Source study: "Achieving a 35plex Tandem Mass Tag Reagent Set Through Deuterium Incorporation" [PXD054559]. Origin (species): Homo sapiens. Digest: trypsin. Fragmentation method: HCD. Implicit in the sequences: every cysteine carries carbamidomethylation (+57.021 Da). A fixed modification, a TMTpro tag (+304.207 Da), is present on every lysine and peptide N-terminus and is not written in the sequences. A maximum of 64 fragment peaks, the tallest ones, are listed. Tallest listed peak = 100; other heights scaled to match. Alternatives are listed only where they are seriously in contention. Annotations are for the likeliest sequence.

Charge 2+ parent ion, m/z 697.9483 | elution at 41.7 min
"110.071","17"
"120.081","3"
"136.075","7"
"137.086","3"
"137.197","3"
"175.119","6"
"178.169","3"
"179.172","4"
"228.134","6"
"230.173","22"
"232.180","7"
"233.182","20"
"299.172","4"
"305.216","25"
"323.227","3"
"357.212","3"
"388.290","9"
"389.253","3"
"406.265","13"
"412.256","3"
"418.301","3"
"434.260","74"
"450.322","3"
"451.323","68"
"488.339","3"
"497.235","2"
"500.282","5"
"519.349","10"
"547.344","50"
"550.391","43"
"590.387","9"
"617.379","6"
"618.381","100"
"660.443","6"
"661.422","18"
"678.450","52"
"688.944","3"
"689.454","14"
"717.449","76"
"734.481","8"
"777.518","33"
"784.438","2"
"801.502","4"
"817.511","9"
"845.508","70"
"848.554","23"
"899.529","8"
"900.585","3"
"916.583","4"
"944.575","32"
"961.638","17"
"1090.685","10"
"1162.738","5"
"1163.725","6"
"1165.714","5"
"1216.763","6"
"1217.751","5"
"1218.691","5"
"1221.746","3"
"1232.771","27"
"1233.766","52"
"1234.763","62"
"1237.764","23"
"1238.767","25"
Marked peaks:
mz,ion
451.323,y1+
550.391,y2+
678.450,y3+
777.518,y4+
848.554,y5+
961.638,y6+
434.260,b1+
547.344,b2+
618.381,b3+
717.449,b4+
845.508,b5+
944.575,b6+
660.443,y3-H2O+
661.422,y3-NH3+
406.265,a1+
519.349,a2+
590.387,a3+
689.454,a4+
817.511,a5+
916.583,a6+
688.944,p-H2O++
228.134,int. VQ
299.172,int. AVQ
412.256,int. LAVQ
305.216,tag ion
Likeliest peptide: ELAVQVK, probability 99%
Monoisotopic mass: 1393.8790 Da | Matched intensity: 66% | Backbone bonds with an ion: 6 of 6 | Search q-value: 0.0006 | Residues the ladder does not order: none